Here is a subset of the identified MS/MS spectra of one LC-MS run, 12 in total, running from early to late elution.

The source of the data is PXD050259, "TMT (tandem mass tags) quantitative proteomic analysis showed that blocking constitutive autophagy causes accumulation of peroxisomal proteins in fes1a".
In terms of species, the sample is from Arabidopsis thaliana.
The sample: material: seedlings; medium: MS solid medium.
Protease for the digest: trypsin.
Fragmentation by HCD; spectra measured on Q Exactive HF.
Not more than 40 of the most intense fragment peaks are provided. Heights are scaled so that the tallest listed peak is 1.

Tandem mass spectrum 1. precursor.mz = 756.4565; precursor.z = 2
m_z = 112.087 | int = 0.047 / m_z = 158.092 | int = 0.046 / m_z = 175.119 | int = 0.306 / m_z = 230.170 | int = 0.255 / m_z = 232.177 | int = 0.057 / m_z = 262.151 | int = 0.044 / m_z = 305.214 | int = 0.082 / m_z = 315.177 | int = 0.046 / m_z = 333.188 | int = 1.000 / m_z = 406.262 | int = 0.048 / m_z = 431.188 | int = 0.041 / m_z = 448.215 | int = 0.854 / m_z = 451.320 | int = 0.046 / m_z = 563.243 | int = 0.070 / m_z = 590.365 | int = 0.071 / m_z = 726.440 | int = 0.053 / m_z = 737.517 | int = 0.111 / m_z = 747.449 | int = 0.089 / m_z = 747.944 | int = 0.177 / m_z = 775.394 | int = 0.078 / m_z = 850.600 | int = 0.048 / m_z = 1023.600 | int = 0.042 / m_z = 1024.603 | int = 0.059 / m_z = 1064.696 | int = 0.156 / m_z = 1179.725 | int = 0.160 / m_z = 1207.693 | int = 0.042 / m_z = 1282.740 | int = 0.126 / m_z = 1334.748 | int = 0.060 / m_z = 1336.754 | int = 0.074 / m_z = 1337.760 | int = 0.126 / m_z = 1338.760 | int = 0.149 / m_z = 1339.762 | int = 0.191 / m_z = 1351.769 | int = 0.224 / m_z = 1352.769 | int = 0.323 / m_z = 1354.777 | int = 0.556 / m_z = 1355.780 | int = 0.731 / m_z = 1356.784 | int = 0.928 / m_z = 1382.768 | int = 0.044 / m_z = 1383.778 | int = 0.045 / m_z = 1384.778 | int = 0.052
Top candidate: [+304.2071]-K[+304.2071]LVDDASR (99%)
Peak assignments:
immonium R-NH3 112.087
y1-NH3 158.092
y1 175.119
y2 262.151
tag ion 305.214
y3-H2O 315.177
y3 333.188
y4-NH3 431.188
y4 448.215
y5 563.243
b5^2+ 590.365
b1 737.517
prec-H2O^2+ 747.449
prec-NH3^2+ 747.944
y7 775.394
b2 850.600
b4 1064.696
b5 1179.725

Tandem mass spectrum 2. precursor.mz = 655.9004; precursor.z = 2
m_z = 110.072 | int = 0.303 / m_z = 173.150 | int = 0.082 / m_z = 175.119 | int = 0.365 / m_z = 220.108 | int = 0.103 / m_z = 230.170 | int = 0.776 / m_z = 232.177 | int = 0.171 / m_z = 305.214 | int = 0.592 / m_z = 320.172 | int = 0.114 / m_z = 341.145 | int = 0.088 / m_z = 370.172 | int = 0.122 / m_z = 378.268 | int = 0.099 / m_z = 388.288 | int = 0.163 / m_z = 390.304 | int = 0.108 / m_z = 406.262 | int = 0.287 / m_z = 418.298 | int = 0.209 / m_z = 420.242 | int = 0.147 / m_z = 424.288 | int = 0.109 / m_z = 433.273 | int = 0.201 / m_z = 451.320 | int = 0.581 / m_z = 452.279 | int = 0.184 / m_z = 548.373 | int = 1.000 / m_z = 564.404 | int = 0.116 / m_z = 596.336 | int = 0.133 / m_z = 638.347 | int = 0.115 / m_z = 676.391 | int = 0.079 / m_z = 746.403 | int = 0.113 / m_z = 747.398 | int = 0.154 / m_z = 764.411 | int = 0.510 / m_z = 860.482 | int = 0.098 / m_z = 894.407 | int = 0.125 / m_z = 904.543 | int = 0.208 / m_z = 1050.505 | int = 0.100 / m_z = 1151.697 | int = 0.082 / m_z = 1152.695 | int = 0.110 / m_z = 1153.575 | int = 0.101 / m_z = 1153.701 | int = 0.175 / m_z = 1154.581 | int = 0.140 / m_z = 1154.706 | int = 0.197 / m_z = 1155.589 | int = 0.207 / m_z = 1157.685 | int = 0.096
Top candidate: [+304.2071]-DAANAIK[+304.2071] (90%)
Peak assignments:
tag ion 305.214
b1 420.242
y1 451.320
y2 564.404
b5 747.398
b6 860.482

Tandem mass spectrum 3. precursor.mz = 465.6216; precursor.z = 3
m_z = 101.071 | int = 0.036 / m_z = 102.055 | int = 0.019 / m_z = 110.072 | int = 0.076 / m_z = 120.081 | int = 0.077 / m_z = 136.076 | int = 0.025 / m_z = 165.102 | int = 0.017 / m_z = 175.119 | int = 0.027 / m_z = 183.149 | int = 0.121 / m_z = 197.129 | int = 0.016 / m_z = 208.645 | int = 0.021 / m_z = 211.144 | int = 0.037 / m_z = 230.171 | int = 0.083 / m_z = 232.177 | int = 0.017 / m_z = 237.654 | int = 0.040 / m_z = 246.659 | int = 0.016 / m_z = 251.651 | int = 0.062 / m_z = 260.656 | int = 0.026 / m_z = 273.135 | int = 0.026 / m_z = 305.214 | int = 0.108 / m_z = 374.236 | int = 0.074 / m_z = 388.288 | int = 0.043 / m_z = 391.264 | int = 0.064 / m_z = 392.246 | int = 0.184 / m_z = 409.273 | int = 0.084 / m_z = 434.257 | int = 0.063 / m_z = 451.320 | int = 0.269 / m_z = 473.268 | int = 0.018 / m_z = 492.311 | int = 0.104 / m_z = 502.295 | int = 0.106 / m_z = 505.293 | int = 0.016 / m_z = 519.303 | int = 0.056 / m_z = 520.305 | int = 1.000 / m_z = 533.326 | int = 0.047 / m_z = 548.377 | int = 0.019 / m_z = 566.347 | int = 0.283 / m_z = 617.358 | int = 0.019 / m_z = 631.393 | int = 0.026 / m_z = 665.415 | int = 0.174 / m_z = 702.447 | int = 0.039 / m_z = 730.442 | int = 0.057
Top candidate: [+304.2071]-SQPLVDK[+304.2071] (99%)
Peak assignments:
immonium Q 101.071
int(PL-CO) 183.149
int(PL) 211.144
tag ion 305.214
b1 392.246
y1 451.320
a2 492.311
b2-H2O 502.295
b2 520.305
y2 566.347
b3 617.358
y3 665.415
a4 702.447
b4 730.442

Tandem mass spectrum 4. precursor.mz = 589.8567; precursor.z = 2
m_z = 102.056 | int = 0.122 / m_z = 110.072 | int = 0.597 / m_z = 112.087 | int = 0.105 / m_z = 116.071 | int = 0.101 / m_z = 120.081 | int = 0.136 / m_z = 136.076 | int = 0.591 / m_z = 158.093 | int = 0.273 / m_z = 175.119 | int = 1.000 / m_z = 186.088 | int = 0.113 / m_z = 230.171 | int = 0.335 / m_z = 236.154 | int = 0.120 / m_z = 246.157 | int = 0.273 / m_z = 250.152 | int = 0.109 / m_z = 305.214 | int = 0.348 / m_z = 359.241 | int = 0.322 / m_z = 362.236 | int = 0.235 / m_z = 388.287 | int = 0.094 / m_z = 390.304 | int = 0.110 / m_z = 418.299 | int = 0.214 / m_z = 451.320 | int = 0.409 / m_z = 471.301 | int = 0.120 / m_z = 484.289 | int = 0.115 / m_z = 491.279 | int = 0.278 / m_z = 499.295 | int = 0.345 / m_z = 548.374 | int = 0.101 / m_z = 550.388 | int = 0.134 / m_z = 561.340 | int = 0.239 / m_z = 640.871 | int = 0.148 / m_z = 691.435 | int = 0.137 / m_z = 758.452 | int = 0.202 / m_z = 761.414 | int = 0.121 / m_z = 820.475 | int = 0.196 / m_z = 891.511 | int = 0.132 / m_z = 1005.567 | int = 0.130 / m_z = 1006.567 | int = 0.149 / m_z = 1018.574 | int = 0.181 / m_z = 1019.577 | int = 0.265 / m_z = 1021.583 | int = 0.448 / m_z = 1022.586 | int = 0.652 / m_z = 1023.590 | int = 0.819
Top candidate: [+304.2071]-ITTAEAIR (99%)
Peak assignments:
immonium E 102.056
immonium R-NH3 112.087
y1-NH3 158.093
y1 175.119
tag ion 305.214
y3 359.241
a1 390.304
b1 418.299
b4 691.435
y7 761.414
b5 820.475
b6 891.511

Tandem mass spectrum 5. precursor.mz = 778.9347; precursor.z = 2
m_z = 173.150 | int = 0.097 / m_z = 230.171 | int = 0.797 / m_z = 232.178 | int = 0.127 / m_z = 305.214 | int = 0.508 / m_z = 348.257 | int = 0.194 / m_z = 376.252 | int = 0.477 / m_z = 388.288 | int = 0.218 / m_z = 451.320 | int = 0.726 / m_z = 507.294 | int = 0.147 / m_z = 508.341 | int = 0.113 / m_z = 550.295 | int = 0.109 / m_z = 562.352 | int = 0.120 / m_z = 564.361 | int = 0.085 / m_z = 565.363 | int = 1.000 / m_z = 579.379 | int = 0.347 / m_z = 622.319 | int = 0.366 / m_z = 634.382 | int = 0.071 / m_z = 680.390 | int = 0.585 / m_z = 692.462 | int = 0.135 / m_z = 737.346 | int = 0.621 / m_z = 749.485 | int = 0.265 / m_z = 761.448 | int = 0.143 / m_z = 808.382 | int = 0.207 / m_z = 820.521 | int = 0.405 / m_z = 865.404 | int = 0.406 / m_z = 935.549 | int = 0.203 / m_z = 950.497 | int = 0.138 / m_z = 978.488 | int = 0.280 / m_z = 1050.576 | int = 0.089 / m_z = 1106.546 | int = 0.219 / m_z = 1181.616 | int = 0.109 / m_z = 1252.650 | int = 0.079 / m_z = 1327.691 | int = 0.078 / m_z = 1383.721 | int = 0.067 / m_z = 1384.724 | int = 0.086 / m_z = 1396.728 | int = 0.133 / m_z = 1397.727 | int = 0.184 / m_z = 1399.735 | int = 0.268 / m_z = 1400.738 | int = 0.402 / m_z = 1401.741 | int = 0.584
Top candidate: [+304.2071]-AMDDAGLQK[+304.2071] (99%)
Peak assignments:
tag ion 305.214
a1 348.257
b1 376.252
y1 451.320
b2 507.294
y2-NH3 562.352
y2 579.379
b3 622.319
y3 692.462
b4 737.346
y4 749.485
b5 808.382
y5 820.521
b6 865.404
y6 935.549
a7 950.497
b7 978.488
y7 1050.576
b8 1106.546
y8 1181.616

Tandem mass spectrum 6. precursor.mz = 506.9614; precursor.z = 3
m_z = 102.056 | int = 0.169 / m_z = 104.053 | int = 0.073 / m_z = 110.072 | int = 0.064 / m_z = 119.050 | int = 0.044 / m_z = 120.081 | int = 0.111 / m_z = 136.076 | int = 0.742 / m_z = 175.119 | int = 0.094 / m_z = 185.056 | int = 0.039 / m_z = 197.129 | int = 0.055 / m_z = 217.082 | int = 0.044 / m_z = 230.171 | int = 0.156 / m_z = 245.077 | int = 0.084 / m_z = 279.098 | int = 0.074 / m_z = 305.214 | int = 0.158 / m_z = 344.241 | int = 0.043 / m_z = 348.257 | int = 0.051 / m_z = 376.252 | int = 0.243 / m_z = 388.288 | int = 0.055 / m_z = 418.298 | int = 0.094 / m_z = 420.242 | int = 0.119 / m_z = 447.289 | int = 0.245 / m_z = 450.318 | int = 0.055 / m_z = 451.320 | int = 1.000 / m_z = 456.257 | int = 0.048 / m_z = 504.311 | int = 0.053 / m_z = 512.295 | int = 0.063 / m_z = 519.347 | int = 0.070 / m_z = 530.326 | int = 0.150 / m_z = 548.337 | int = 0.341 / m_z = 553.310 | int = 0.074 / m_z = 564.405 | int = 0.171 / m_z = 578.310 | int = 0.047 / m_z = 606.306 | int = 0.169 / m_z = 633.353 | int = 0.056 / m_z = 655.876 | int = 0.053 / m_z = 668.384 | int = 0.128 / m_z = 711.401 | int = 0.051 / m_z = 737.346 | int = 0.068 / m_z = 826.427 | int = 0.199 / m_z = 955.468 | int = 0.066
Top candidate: [+304.2071]-AATYDEIK[+304.2071] (99%)
Peak assignments:
immonium E 102.056
immonium Y 136.076
int(DE-CO) 217.082
int(DE) 245.077
int(YD) 279.098
tag ion 305.214
a1 348.257
b1 376.252
b2 447.289
y1 451.320
b3-H2O 530.326
b3 548.337
y2 564.405
b4 711.401
b5 826.427
b6 955.468

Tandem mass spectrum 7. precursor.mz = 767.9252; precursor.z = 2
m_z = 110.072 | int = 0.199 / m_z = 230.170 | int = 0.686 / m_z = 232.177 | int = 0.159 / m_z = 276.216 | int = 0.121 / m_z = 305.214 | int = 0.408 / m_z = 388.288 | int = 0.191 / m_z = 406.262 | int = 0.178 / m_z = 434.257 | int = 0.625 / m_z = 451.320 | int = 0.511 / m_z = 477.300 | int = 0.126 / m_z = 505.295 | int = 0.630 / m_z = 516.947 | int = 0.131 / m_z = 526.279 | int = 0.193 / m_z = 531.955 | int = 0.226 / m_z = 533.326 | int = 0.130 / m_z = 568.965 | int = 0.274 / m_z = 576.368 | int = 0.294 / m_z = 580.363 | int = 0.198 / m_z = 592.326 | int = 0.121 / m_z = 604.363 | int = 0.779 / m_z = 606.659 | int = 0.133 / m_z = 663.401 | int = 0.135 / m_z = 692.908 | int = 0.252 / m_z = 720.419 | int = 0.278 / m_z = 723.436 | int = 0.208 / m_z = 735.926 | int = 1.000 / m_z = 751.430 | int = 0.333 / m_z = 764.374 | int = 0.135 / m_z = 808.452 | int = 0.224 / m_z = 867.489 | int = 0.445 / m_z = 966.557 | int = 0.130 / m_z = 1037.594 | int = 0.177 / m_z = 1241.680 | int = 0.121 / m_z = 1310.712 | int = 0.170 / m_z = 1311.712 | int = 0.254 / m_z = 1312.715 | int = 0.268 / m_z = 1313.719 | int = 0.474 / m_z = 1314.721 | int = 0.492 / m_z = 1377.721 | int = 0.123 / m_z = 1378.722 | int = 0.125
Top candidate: [+304.2071]-EAVFGM[+15.9949]EK[+304.2071] (99%)
Peak assignments:
tag ion 305.214
a1 406.262
b1 434.257
y1 451.320
a2 477.300
b2 505.295
a3 576.368
y2 580.363
b3 604.363
y3-CH4SO 663.401
y4-CH4SO 720.419
a4 723.436
prec-CH4SO^2+ 735.926
b4 751.430
b5 808.452
y5-CH4SO 867.489
y6-CH4SO 966.557
y7-CH4SO 1037.594

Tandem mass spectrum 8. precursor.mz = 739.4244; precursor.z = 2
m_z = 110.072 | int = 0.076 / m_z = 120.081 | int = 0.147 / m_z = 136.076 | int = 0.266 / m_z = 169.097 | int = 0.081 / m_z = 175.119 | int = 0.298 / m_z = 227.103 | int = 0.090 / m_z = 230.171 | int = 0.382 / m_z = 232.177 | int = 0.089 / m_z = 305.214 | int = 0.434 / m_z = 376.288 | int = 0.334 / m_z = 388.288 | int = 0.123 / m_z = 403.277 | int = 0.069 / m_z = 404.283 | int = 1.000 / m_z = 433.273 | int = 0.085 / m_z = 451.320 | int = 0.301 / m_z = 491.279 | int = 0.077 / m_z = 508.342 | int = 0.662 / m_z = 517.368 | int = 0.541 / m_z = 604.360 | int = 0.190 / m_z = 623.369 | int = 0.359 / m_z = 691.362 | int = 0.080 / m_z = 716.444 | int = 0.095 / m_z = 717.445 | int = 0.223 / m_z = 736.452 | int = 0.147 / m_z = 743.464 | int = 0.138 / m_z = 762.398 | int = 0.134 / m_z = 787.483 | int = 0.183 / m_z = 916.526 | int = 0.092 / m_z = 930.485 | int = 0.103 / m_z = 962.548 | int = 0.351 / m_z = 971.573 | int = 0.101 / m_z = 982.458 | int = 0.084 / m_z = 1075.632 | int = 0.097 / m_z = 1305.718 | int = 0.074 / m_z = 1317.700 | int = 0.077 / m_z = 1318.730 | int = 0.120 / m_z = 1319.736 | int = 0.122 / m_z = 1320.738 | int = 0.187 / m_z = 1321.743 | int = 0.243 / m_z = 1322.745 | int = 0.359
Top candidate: [+304.2071]-QEEAPALFLR (90%)
Peak assignments:
immonium F 120.081
y1 175.119
tag ion 305.214
b1 433.273
b3 691.362
y6 716.444
b4 762.398
y7 787.483
y8 916.526
b6 930.485

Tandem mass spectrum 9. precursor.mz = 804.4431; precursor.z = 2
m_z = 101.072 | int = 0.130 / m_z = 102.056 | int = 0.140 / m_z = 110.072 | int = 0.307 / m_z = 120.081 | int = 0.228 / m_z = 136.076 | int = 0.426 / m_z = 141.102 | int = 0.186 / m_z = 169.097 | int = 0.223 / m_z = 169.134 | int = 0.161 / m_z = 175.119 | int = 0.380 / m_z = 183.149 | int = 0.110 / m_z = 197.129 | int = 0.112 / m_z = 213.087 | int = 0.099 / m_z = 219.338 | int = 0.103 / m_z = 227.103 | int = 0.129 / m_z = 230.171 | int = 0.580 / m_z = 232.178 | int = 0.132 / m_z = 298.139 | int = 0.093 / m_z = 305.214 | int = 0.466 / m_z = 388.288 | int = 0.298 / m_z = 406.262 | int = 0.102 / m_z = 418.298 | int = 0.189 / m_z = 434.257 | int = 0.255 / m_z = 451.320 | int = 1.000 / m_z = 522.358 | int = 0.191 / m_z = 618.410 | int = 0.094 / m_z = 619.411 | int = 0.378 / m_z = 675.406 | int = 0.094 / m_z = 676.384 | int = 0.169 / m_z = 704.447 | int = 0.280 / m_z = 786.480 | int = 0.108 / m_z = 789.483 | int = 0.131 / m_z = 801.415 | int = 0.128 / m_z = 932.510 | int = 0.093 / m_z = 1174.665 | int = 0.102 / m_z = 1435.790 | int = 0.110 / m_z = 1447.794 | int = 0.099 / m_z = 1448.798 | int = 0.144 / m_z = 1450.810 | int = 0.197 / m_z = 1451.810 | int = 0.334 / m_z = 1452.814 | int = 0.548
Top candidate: [+304.2071]-ELEIMSQNALR (90%)
Peak assignments:
immonium Q 101.072
immonium E 102.056
y1 175.119
tag ion 305.214
a1 406.262
b1 434.257
b3 676.384

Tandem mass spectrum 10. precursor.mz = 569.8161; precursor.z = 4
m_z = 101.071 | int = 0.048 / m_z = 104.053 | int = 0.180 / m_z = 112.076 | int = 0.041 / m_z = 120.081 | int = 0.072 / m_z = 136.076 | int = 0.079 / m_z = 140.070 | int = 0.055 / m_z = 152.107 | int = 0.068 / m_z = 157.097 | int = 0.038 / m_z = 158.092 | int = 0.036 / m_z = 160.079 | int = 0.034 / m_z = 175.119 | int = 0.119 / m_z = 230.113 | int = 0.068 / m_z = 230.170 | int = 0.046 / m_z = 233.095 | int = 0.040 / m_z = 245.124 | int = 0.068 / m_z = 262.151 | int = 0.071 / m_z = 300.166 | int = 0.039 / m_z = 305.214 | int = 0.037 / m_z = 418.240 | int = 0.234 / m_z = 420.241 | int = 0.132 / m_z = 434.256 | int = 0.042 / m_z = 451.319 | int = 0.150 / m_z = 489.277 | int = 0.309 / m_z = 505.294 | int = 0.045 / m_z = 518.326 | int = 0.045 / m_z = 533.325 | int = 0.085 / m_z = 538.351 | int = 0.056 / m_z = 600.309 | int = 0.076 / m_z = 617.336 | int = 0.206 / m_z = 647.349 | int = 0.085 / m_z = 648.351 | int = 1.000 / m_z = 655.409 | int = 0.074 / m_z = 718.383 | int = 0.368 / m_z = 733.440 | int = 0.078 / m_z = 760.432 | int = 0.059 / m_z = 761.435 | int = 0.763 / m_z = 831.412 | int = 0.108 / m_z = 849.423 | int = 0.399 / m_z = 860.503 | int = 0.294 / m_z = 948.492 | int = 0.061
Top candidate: [+304.2071]-EAVTVQQC[+57.0215]YIELSK[+304.2071] (90%)
Peak assignments:
immonium Q 101.071
immonium Y 136.076
tag ion 305.214
b1 434.256
y1 451.319
b2 505.294
y2 538.351
y7-NH3^2+ 600.309
Further peaks fit a co-eluting peptide: [+304.2071]-DIDLVMTQAGVSR (3+, m/z 570.31): y1 175.119, y2 262.151, y4 418.240, y5 489.277, b2 533.325, y6 617.336, b3 648.351, y7 718.383, b4 761.435, y8 849.423, b5 860.503, y9 948.492

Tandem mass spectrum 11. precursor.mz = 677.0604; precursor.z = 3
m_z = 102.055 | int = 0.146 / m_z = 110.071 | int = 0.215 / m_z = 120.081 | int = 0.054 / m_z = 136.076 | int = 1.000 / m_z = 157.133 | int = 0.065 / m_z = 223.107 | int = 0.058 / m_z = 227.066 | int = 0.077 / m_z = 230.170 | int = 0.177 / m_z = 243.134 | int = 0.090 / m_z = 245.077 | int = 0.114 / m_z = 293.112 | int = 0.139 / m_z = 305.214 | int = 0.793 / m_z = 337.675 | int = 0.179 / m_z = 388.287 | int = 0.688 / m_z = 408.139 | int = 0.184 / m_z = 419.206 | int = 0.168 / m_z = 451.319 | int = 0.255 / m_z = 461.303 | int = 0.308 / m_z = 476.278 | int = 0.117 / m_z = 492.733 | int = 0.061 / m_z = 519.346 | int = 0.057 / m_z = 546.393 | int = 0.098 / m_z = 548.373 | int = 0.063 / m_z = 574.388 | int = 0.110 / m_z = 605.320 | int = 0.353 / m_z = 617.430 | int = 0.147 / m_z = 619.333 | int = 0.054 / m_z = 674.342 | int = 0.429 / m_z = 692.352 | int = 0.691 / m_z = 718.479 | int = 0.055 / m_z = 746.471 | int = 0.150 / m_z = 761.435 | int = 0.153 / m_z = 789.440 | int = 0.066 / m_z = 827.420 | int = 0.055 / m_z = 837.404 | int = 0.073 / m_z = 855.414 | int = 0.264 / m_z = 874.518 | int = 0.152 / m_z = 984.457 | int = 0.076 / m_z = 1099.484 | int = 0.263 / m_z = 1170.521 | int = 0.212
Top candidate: [+304.2071]-EVVELPMLHPEK[+304.2071] (90%)
Peak assignments:
immonium E 102.055
immonium H 110.071
tag ion 305.214
y1 451.319
b4 761.435
b5 874.518

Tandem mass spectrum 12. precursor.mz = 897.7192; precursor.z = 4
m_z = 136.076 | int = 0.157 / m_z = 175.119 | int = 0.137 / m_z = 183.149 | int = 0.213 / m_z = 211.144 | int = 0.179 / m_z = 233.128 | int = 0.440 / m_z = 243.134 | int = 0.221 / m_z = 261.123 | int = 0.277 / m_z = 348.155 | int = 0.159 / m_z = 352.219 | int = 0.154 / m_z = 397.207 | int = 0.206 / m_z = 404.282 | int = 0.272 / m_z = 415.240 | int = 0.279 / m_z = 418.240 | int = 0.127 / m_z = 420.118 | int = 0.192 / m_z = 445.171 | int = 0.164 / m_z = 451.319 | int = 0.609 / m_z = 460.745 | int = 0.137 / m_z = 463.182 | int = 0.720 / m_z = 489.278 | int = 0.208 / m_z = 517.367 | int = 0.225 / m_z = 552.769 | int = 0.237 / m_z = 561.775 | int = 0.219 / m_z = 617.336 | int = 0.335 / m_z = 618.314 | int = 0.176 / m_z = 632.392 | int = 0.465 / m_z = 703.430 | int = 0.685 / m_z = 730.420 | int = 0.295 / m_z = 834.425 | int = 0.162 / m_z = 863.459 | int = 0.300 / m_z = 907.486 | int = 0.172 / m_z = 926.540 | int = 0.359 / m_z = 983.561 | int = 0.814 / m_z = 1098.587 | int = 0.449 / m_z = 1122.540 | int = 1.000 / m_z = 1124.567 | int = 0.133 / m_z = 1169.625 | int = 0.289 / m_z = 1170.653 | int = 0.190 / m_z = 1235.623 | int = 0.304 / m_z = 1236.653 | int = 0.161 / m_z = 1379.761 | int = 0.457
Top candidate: [+304.2071]-VLDAC[+57.0215]GSDIIELGVPYSDPLADGPVIQAAATR (99%)
Peak assignments:
immonium Y 136.076
y1 175.119
int(PL-CO) 183.149
int(PL) 211.144
int(PY-CO) 233.128
int(IE) 243.134
int(PY) 261.123
int(PYS) 348.155
int(DPLA) 397.207
b1 404.282
y4 418.240
int(C[+57.0215]GSD) 420.118
int(PYSD) 463.182
y5 489.278
b2 517.367
y6 617.336
b3 632.392
b4 703.430
y7 730.420
b5 863.459
y9 926.540
y10 983.561
y11 1098.587
b8 1122.540
y12 1169.625
b9 1235.623
y14 1379.761